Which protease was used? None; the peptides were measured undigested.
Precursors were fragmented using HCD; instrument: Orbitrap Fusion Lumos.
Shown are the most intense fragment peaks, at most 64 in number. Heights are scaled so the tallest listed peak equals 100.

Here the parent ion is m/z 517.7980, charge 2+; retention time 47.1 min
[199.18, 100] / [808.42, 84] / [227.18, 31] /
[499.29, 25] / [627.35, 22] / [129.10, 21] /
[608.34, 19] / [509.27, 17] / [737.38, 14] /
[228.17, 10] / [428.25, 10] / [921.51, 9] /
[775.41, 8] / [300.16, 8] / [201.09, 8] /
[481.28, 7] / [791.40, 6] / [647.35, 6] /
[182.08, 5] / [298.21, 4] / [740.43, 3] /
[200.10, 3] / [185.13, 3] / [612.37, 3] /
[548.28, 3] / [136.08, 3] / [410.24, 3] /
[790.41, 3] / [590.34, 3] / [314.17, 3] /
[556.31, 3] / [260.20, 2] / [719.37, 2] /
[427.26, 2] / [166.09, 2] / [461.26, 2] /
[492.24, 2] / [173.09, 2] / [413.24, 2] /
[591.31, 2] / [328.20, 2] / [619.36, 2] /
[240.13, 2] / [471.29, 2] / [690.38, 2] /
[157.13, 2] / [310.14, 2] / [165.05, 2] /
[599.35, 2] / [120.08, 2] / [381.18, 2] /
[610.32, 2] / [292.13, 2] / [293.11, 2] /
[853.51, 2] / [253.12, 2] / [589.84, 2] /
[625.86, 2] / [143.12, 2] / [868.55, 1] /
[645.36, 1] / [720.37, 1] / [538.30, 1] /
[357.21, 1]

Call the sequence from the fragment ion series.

The precursor's neutral mass is 1033.581 Da, given m/z 517.7980 and charge 2+.

y series, read from the C-terminus, beginning at water plus a proton (19.018):
y1 182.08: +163.06 = Y
y2 310.14: +128.06 = Q
y3 381.18: +71.04 = A
y4 509.27: +128.09 = K
y5 608.34: +99.07 = V
y6 737.38: +129.04 = E
y7 808.42: +71.04 = A
y8 921.51: +113.09 = L/I
From the last y ion to the whole peptide (MH+): 113.08 = L/I

b series from the N-terminal end, starting value H+ (1.007):
b2 227.18: +226.17 = perhaps L/I + L/I
b3 298.21: +71.03 = A
b 853.51: +555.30 = an unresolved gap
What is left from the last b ion to MH+ less water: 163.07 = Y

Peptide match IIAEVKAQY; calc. mass 1033.581 Da. Note that the steps do not separate L from I.

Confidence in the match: 0.99
Interpreted peaks: a2+ (199.18), y7+ (808.42), b2+ (227.18), y5+ (608.34), y4+ (509.27), y6+ (737.38), VK internal (228.17), AEVK internal (428.25), y8+ (921.51), AEV internal (300.16), AE internal (201.09), y7-NH3+ (791.40), y1+ (182.08), b3+ (298.21), AQ internal (200.10), IA internal (185.13), immonium Y (136.08), y7-H2O+ (790.41), IAE internal (314.17), y6-H2O+ (719.37), b8++ (427.26), y8++ (461.26), y4-NH3+ (492.24), AE-CO internal (173.09), IAEV internal (413.24), y5-NH3+ (591.31), KAQ internal (328.20), IA-CO internal (157.13), y2+ (310.14), y3+ (381.18), y2-H2O+ (292.13), y2-NH3+ (293.11), b8+ (853.51), EVK internal (357.21)